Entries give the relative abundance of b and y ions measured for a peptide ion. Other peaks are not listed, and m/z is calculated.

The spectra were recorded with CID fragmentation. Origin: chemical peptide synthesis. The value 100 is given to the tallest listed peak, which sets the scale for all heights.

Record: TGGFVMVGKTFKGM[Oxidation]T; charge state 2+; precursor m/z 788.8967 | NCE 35
363.166,15(b4) 452.217,10(y4) 462.235,20(b5) 492.763,5(y9^2+)
558.283,7(y10^2+) 563.292,2(b11^2+) 593.275,20(b6) 599.286,17(y5)
607.817,17(y11^2+) 627.339,5(b12^2+) 655.850,7(b13^2+) 681.351,7(y12^2+)
692.344,27(b7) 700.333,32(y6) 709.862,15(y13^2+) 729.368,17(b14^2+)
738.373,29(y14^2+) 749.365,10(b8) 828.428,15(y7) 877.460,7(b9)
885.450,100(y8) 978.508,12(b10) 984.518,51(y9) 1115.559,68(y10)
1125.576,15(b11) 1214.627,15(y11) 1253.671,29(b12) 1310.693,2(b13)

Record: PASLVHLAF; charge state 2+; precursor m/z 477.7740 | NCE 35
166.086,12(y1) 169.097,7(b2) 237.123,10(y2) 256.129,6(b3)
303.174,32(b6^2+) 350.207,9(y3) 359.716,56(b7^2+) 369.213,7(b4)
395.235,100(b8^2+) 468.282,30(b5) 487.266,13(y4) 586.335,11(y5)
605.341,20(b6) 699.419,5(y6) 718.425,14(b7) 786.451,23(y7)
789.462,20(b8) 857.488,6(y8)

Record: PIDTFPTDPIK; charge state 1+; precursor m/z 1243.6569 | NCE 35
357.250,5(y3) 427.219,5(b4) 472.277,2(y4) 573.324,1(y5)
574.287,32(b5) 670.377,86(y6) 671.340,9(b6) 772.388,5(b7)
817.445,18(y7) 887.415,100(b8) 918.493,94(y8) 984.467,2(b9)
1033.520,20(y9) 1097.551,17(b10) 1146.604,5(y10)

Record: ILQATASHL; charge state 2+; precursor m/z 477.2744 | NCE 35
227.175,44(b2) 269.161,6(y2) 355.234,77(b3) 356.193,30(y3)
364.190,45(y7^2+) 411.727,58(b8^2+) 420.732,37(y8^2+) 426.271,20(b4)
427.230,34(y4) 527.319,11(b5) 528.278,32(y5) 598.356,11(b6)
599.315,65(y6) 685.388,4(b7) 727.373,100(y7) 822.447,15(b8)
840.457,6(y8)

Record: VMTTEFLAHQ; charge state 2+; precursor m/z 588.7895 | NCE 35
231.116,16(b2) 284.135,19(y2) 332.164,10(b3) 355.172,23(y3)
372.687,2(y6^2+) 423.211,1(y7^2+) 433.212,10(b4) 468.257,32(y4)
515.755,17(b9^2+) 539.255,11(y9^2+) 562.254,25(b5) 615.325,42(y5)
709.323,14(b6) 744.367,21(y6) 822.407,16(b7) 845.415,25(y7)
893.444,15(b8) 946.463,100(y8) 1030.503,42(b9) 1077.503,2(y9)

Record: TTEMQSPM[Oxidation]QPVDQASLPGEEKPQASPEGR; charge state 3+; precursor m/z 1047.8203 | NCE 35
332.145,2(b3) 458.236,6(y4) 463.186,2(b4) 485.259,2(y9^2+)
545.268,4(y5) 549.781,1(y10^2+) 591.244,5(b5) 614.302,4(y11^2+)
616.305,2(y6) 642.813,3(y12^2+) 678.276,6(b6) 691.339,68(y13^2+)
744.363,2(y7) 747.881,11(y14^2+) 775.329,4(b7) 791.397,12(y15^2+)
826.916,14(y16^2+) 841.416,20(y8) 890.945,28(y17^2+) 922.365,2(b8)
948.458,54(y18^2+) 969.511,6(y9) 997.993,13(y19^2+) 1098.554,4(y10)
1110.548,9(y21^2+) 1147.476,4(b10) 1151.022,1(b21^2+) 1184.066,5(y22^2+)
1199.549,2(b22^2+) 1232.592,100(y23^2+) 1246.544,9(b11) 1263.578,4(b23^2+)
1276.108,66(y24^2+) 1299.097,3(b24^2+) 1340.138,12(y25^2+) 1342.613,2(b25^2+)
1361.571,6(b12) 1381.671,11(y13) 1391.139,2(b26^2+) 1405.658,17(y26^2+)
1455.660,2(b27^2+) 1484.171,3(b28^2+) 1489.630,3(b13) 1494.755,2(y14)
1560.667,6(b14) 1647.699,2(b15) 1652.824,2(y16) 1760.783,6(b16)
1780.882,3(y17)

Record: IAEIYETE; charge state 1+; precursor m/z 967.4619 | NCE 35
314.171,9(b3) 427.255,11(b4) 541.214,24(y4) 590.318,35(b5)
654.298,17(y5) 719.361,100(b6) 783.341,11(y6) 820.409,74(b7)

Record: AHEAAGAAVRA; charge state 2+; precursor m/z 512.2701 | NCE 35
209.103,49(b2) 246.156,6(y2) 338.146,35(b3) 345.224,4(y3)
389.696,2(b9^2+) 408.222,1(y9^2+) 409.183,17(b4) 416.262,11(y4)
467.746,24(b10^2+) 476.752,44(y10^2+) 480.220,49(b5) 487.299,10(y5)
537.242,5(b6) 544.320,45(y6) 608.279,7(b7) 615.357,34(y7)
679.316,5(b8) 686.394,56(y8) 778.384,7(b9) 815.437,100(y9)

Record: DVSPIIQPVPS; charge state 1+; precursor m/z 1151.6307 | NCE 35
399.187,3(b4) 512.271,3(b5) 527.282,11(y5) 625.356,8(b6)
640.366,6(y6) 753.451,37(y7) 850.467,28(b8) 949.535,100(b9)
1046.588,16(b10)